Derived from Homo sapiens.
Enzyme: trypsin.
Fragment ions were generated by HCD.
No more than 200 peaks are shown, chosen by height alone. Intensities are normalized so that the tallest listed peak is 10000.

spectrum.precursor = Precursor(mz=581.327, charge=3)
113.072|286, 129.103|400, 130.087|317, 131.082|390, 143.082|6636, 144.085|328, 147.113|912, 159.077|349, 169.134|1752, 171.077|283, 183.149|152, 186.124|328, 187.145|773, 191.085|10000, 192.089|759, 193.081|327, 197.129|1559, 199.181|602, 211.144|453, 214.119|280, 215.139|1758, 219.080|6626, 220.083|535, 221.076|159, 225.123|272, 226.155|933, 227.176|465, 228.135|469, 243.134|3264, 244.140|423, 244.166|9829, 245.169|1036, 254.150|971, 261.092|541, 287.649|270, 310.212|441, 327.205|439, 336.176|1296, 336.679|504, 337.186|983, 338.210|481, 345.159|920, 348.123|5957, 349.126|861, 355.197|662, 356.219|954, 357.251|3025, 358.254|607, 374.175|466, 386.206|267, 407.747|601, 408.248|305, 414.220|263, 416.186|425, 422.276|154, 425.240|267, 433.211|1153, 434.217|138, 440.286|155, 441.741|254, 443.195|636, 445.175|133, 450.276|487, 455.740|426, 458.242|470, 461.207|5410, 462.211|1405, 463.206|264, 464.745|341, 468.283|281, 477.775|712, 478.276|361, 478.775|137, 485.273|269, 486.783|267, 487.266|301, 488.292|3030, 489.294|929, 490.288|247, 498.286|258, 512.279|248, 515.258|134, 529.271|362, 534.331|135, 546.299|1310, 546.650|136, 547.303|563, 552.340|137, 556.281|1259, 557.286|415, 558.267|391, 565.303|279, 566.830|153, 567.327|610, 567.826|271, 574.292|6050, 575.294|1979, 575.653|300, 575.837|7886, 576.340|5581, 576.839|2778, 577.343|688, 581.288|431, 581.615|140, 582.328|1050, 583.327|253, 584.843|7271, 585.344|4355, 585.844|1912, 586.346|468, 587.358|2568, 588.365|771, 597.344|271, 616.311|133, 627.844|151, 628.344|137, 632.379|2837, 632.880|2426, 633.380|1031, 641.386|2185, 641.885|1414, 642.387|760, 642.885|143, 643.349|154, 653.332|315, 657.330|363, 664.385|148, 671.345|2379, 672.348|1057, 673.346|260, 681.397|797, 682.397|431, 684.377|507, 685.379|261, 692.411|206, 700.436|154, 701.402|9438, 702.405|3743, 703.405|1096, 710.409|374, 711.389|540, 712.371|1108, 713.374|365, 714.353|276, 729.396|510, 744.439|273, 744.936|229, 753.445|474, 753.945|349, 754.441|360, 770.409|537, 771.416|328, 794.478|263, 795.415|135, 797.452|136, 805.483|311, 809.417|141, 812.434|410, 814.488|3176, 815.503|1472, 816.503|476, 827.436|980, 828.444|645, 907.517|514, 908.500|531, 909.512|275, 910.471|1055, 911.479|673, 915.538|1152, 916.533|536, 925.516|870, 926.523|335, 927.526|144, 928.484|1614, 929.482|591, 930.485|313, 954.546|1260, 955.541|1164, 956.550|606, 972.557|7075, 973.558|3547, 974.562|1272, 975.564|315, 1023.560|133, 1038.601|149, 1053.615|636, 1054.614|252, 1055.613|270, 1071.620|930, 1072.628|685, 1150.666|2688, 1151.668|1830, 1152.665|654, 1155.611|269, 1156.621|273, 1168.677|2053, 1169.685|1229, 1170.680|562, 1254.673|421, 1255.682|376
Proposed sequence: SMEILPVGTLNVMLPK
Confidence: 0.99
Calculated mass: 1740.9518 Da; Matched intensity: 85%; From protein: Oxysterol-binding protein-related protein 6 (OSBPL6, Q9BZF3); Organism: Homo sapiens; Precursor neutral mass: 1740.959 Da; Order taken from the database: S1-M2
Interpreted peaks:
147.113,y(1)
244.166,y(2)
357.251,y(3)
488.292,y(4)
587.358,y(5)
701.402,y(6)
814.488,y(7)
407.747,y(7)^2+
915.538,y(8)
972.557,y(9)
486.783,y(9)^2+
1071.620,y(10)
1168.677,y(11)
584.843,y(11)^2+
641.386,y(12)^2+
219.080,b(2)
348.123,b(3)
461.207,b(4)
574.292,b(5)
671.345,b(6)
770.409,b(7)
827.436,b(8)
928.484,b(9)
1155.611,b(11)
1254.673,b(12)
129.103,y(1)-H2O
130.087,y(1)-NH3
226.155,y(2)-H2O
684.377,y(6)-NH3
954.546,y(9)-H2O
477.775,y(9)-H2O^2+
1053.615,y(10)-H2O
1150.666,y(11)-H2O
575.837,y(11)-H2O^2+
632.379,y(12)-H2O^2+
753.445,y(14)-H2O^2+
443.195,b(4)-H2O
556.281,b(5)-H2O
653.332,b(6)-H2O
809.417,b(8)-H2O
910.471,b(9)-H2O
1023.560,b(10)-H2O
191.085,a(2)
433.211,a(4)
546.299,a(5)
643.349,a(6)
575.653,p-NH3^3+
131.082,internal-GT-CO
159.077,internal-GT
169.134,internal-PV-CO
183.149,internal-LP-CO
186.124,internal-NV-CO
187.145,internal-TL-CO
197.129,internal-PV
199.181,internal-IL-CO
211.144,internal-LP
214.119,internal-NV
215.139,internal-TL
225.123,internal-EI-H2O
227.176,internal-IL
228.135,internal-LN
243.134,internal-EI
254.150,internal-PVG
261.092,internal-ME
310.212,internal-LPV
327.205,internal-LNV
338.210,internal-EIL-H2O
345.159,internal-NVM
355.197,internal-PVGT
356.219,internal-EIL
374.175,internal-MEI
386.206,internal-GTLN
458.242,internal-LNVM
468.283,internal-PVGTL
582.328,internal-PVGTLN
192.089,a(2) isotope
220.083,b(2) isotope
244.140,internal-EI isotope
245.169,y(2) isotope
349.126,b(3) isotope
358.254,y(3) isotope
408.248,y(7)^2+ isotope
434.217,a(4) isotope
462.211,b(4) isotope
478.276,y(9)-H2O^2+ isotope
478.775,y(9)-H2O^2+ 2nd isotope
489.294,y(4) isotope
547.303,a(5) isotope
557.286,b(5)-H2O isotope
575.294,b(5) isotope
576.340,y(11)-H2O^2+ isotope
576.839,y(11)-H2O^2+ 2nd isotope
577.343,y(11)-H2O^2+ 3rd isotope
583.327,internal-PVGTLN isotope
585.344,y(11)^2+ isotope
585.844,y(11)^2+ 2nd isotope
586.346,y(11)^2+ 3rd isotope
588.365,y(5) isotope
632.880,y(12)-H2O^2+ isotope
633.380,y(12)-H2O^2+ 2nd isotope
641.885,y(12)^2+ isotope
642.387,y(12)^2+ 2nd isotope
642.885,y(12)^2+ 3rd isotope
672.348,b(6) isotope
673.346,b(6) 2nd isotope
685.379,y(6)-NH3 isotope
702.405,y(6) isotope
703.405,y(6) 2nd isotope
753.945,y(14)-H2O^2+ isotope
754.441,y(14)-H2O^2+ 2nd isotope
771.416,b(7) isotope
828.444,b(8) isotope
911.479,b(9)-H2O isotope
929.482,b(9) isotope
930.485,b(9) 2nd isotope
973.558,y(9) isotope
974.562,y(9) 2nd isotope
975.564,y(9) 3rd isotope
1054.614,y(10)-H2O isotope
1055.613,y(10)-H2O 2nd isotope
1072.628,y(10) isotope
1151.668,y(11)-H2O isotope
1152.665,y(11)-H2O 2nd isotope
1156.621,b(11) isotope
1169.685,y(11) isotope
1170.680,y(11) 2nd isotope
1255.682,b(12) isotope